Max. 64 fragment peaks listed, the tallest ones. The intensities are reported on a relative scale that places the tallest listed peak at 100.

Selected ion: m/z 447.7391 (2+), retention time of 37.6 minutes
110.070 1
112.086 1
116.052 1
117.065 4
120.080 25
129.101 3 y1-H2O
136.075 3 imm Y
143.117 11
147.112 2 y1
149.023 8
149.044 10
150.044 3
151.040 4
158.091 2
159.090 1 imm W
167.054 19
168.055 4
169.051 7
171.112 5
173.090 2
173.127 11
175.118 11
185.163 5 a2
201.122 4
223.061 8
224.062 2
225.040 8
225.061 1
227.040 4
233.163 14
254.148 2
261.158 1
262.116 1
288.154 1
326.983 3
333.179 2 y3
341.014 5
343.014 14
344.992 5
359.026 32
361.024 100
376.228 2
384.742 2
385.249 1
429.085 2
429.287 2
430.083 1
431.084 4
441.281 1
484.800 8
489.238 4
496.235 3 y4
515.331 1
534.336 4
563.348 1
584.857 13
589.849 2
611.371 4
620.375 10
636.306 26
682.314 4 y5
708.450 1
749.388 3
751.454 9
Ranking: {"VLWYGEK": "high, 90%"}
Modifications: none | Formula: C44H63N9O11 | Matched intensity: 5% | Neutral mass: 893.464 Da

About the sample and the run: The proteins underwent trypsin digestion. Instrument: Q Exactive HF-X.